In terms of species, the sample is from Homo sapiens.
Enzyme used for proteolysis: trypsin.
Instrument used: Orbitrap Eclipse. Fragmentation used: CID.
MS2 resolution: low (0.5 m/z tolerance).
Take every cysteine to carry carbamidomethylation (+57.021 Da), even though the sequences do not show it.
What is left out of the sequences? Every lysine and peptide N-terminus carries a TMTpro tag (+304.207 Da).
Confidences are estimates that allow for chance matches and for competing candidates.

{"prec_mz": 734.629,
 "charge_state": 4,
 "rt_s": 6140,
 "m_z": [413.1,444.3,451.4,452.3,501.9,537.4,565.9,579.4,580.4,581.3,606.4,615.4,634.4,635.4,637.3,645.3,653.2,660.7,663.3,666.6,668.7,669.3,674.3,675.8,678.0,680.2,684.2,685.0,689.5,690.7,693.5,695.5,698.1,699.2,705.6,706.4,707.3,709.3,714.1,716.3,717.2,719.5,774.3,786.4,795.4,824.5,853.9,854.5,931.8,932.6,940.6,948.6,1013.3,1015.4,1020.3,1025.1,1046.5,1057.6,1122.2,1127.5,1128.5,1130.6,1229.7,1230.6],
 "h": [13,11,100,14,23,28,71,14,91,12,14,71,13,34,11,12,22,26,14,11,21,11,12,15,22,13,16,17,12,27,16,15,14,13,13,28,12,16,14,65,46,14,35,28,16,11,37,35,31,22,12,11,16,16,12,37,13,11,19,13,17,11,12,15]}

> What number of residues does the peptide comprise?
The peptide is 20 residues long.

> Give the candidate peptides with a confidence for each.
ILNEIDAGVCEEMTYAEIEK (99%)

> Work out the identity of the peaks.
- y(1) +K, 451.4
- y(2) +E, 580.4
- y(3) +I, 693.5
- y(11)++, 853.9
- y(15)++, 1025.1
- b(3) +ILN, 645.3
- b(8), 1130.6
- b(8)++, 565.9
- b(9) +V, 1229.7
- b(9)++, 615.4
- b(10)++ +C, 695.5
- b(12)++ +EE, 824.5
- b(14)++ +MT, 940.6
- b(16)++ +YA, 1057.6
- b(17)++ +E, 1122.2
- b(4) or y(10)++, 774.3
- y(13)++ or b(14)-H2O++, 931.8
- y(1) isotope, 452.3
- y(2) isotope, 581.3

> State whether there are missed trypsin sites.
No site was missed.

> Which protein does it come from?
6-phosphofructo-2-kinase/fructose-2,6-bisphosphatase 2 (PFKFB2, O60825), residues 323 to 342.